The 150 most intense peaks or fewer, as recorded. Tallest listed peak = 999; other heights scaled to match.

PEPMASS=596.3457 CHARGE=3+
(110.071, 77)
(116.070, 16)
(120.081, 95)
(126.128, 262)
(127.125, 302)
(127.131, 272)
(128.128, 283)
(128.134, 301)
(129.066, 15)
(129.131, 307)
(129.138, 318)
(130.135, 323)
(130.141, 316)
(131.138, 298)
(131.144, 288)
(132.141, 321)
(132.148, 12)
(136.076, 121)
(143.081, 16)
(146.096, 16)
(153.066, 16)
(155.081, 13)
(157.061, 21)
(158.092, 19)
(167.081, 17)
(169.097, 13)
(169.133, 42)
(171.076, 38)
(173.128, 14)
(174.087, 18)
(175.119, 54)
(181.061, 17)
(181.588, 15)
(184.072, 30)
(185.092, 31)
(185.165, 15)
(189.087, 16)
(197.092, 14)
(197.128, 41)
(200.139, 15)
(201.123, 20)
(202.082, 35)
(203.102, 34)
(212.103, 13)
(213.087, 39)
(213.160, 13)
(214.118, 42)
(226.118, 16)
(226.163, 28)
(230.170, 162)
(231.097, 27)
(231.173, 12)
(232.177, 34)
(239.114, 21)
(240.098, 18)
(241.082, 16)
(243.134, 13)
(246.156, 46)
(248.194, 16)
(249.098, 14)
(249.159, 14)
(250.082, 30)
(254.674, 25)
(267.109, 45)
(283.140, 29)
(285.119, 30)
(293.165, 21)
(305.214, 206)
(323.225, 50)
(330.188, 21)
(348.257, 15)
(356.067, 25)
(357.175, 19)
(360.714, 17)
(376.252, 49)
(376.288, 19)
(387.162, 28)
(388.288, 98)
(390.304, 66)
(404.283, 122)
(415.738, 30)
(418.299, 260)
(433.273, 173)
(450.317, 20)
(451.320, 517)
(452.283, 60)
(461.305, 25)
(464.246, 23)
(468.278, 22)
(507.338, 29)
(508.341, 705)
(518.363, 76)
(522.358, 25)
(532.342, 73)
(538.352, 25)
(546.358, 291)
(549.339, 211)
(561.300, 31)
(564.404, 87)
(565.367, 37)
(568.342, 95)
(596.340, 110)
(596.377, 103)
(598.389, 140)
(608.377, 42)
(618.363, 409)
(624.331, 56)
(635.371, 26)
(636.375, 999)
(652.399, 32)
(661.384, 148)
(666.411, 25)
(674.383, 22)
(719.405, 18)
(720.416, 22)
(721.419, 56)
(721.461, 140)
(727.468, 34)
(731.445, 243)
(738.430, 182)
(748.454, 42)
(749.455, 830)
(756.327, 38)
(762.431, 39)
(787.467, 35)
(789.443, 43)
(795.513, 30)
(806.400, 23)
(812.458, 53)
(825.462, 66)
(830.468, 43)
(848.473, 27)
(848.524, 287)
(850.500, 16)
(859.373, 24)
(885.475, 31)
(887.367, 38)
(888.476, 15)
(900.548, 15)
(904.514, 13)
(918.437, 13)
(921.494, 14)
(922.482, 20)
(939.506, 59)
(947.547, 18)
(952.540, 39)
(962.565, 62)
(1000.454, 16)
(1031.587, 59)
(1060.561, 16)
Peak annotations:
y1	451.320
y1++	226.163
y2	508.341
y2++	254.674
y4	738.430
y5	825.462
y6	939.506
b1	418.299
b2	549.339
b3	636.375
b4	749.455
b5	848.524
b6	962.565
y4-H2O	720.416
y4-H2O++	360.714
y6-H2O	921.494
y6-NH3	922.482
b3-H2O	618.363
b4-H2O	731.445
b7-H2O	1031.587
a1	390.304
a3	608.377
a4	721.461
internal ST-H2O	171.076
internal SL-CO	173.128
internal NS-CO	174.087
internal NS-H2O	184.072
internal LV-CO	185.165
internal ST	189.087
internal SL	201.123
internal NS	202.082
internal TE-CO	203.102
internal TE-H2O	213.087
internal LV	213.160
internal VN	214.118
internal TE	231.097
tag ion	305.214
reporter	126.128
reporter	127.125
reporter	127.131
reporter	128.128
reporter	128.134
reporter	129.131
reporter	129.138
reporter	130.135
reporter	130.141
reporter	131.138
reporter	131.144
reporter	132.141
reporter	132.148
Peptide call: (+304.21)-LMSLVNSTEGK(+304.21) 99%
Modified residues: a TMTpro tag on the N-terminus and a TMTpro tag on K11; Formula: C65[13C]14H137N15[15N]4O24S; Calculated mass: 1786.0156 Da; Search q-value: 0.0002; Protein match: Thyroid hormone receptor interactor 11 (Trip11, B2RY51); Species: Mus musculus; Observed mass: 1786.015 Da

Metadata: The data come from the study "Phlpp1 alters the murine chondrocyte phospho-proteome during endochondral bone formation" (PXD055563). Source organism: Mus musculus. The protein sample was treated with trypsin for digestion. Measurements were performed with Orbitrap Fusion Lumos as the instrument.